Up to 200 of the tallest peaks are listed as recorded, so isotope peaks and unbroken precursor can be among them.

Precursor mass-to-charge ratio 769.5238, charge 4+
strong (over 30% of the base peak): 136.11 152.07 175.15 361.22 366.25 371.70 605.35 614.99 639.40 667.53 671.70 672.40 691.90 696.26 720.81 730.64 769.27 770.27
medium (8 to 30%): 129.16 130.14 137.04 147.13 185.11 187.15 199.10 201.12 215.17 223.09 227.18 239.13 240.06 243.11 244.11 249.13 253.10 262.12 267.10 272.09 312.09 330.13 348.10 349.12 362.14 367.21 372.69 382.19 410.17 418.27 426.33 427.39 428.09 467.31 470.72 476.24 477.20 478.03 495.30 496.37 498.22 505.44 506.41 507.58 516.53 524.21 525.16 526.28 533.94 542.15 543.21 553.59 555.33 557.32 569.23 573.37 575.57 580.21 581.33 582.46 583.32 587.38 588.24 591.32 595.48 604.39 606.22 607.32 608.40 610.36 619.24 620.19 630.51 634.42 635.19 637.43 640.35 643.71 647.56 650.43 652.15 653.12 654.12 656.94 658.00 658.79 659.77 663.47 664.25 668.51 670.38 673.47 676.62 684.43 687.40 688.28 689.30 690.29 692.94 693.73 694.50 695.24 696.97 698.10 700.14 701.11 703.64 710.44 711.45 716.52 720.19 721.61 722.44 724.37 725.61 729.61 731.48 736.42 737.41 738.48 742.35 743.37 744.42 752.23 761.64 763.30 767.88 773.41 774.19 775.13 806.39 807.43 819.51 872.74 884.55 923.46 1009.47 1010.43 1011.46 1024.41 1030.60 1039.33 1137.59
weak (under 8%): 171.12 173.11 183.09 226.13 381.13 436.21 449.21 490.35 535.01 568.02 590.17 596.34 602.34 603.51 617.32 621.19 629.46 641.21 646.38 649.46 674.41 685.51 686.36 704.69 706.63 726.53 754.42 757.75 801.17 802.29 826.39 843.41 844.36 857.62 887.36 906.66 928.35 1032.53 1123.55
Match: LDHELSLDRES[+79.9663]EAGT[+79.9663]GS[+79.9663]S[+79.9663]EHEDGER
Confidence: tentative
Other candidates: LDHELS[+79.9663]LDRESEAGT[+79.9663]GS[+79.9663]S[+79.9663]EHEDGER [speculative]; LDHELS[+79.9663]LDRES[+79.9663]EAGTGS[+79.9663]S[+79.9663]EHEDGER [speculative]
Localization is not certain.
Protein match: DmX-like protein 2 (Dmxl2, Q8BPN8)
Protein positions: 446-470
Taxon: Mus musculus
Precursor neutral mass: 3074.066 Da
Assigned peaks (best match): b11-H3PO4^2 = 639.40, y5 = 605.35, y6^2 = 371.70, y3 = 361.22, b3 = 366.25, y1 = 175.15, b4 = 495.30, y4 = 476.24, y5 M+1 = 606.22, b5 = 608.40, y6 = 742.35, y3 M+1 = 362.14, b3 M+1 = 367.21, b8 = 923.46, y7^2 = 436.21

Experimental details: Taxon: Mus musculus. Spectrometer: Orbitrap Fusion Lumos. The fragment scans are low resolution (about ±0.5 m/z).